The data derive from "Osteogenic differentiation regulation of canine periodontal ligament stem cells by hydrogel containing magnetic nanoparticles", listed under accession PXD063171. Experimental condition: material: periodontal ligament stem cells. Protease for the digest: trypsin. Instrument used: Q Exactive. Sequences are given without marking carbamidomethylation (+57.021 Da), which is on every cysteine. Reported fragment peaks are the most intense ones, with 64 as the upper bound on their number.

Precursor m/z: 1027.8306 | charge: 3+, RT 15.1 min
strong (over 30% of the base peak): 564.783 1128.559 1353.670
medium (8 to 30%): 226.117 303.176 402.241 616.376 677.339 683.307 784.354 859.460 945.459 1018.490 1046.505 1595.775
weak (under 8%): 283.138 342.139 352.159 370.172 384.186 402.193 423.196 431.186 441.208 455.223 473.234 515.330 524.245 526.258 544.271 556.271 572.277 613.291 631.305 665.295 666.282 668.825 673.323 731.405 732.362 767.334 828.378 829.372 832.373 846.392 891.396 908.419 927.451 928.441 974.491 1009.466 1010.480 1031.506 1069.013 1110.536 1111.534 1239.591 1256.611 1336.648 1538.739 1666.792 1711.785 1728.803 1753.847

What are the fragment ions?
{"303.176": "y2 +QR", "402.241": "y3 +V", "515.330": "y4 +L", "616.376": "y5 +T", "731.405": "y6 +D", "859.460": "y7 +Q", "974.491": "y8 +D", "1031.506": "y9 +G", "1128.559": "y10 +P", "564.783": "y10++", "1256.611": "y11 +Q", "1353.670": "y12 +P", "677.339": "y12++", "1538.739": "y14 +GQ", "1595.775": "y15 +G", "1666.792": "y16 +A", "1753.847": "y17 +S", "1018.490": "y20++ +PAN", "1069.013": "y21++ +T", "402.193": "b4", "473.234": "b5 +A", "544.271": "b6 +A", "631.305": "b7 +S", "846.392": "b10 +SGA", "945.459": "b11 +V", "1046.505": "b12 +T", "1728.803": "b20", "1111.534": "y10-NH3", "556.271": "y10-NH3++", "1239.591": "y11-NH3", "1336.648": "y12-NH3", "668.825": "y12-NH3++", "732.362": "y13-H2O++", "384.186": "b4-H2O", "455.223": "b5-H2O", "526.258": "b6-H2O", "613.291": "b7-H2O", "828.378": "b10-H2O", "829.372": "b10-NH3", "927.451": "b11-H2O", "928.441": "b11-NH3", "1711.785": "b20-NH3", "226.117": "int(QP)", "283.138": "int(PAN)", "370.172": "int(PANS)", "441.208": "int(PANSA)"}

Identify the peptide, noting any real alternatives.
ISNSAASSGAVTPANSAGGQPQPGDQDTLVQR
Chance of being right: 99%
Lower-ranked matches: none close

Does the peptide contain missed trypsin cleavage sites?
No site was missed.